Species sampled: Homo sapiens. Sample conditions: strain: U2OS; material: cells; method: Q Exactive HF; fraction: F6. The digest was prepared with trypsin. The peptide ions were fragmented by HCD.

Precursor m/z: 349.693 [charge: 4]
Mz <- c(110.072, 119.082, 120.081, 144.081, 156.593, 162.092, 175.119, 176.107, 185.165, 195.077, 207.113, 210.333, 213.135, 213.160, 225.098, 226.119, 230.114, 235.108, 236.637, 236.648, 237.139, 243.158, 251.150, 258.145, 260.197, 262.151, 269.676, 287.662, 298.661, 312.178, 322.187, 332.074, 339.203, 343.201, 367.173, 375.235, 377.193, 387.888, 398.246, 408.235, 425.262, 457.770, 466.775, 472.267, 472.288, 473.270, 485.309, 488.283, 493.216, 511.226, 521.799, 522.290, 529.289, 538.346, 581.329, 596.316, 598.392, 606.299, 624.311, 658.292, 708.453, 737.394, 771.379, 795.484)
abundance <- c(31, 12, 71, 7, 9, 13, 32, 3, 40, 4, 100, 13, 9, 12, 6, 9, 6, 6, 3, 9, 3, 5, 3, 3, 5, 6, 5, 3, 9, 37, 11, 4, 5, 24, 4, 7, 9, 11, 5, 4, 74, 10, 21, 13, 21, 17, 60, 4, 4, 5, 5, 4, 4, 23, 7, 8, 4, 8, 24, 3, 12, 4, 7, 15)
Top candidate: SFTQHSGLILHR
How sure: 99%
Competing matches: none close
Molecular formula: C62H98N20O17
Theoretical neutral mass: 1394.7419 Da
Bonds covered: 8 of 11
Measured neutral mass: 1394.743 Da
Matched peaks: {"imm H": 110.072, "imm F": 120.081, "y2++": 156.593, "y1": 175.119, "a2": 207.113, "y3++": 213.135, "int HS": 225.098, "int TQ": 230.114, "b2": 235.108, "int LH": 251.150, "int SGL": 258.145, "y4++": 269.676, "y2": 312.178, "int TQH": 367.173, "y10+++": 387.888, "y7++": 398.246, "y3-NH3": 408.235, "y3": 425.262, "y8-H2O++": 457.770, "y8++": 466.775, "y9-H2O++": 521.799, "y9-NH3++": 522.290, "y4": 538.346, "y10++": 581.329, "y6": 708.453, "y7": 795.484}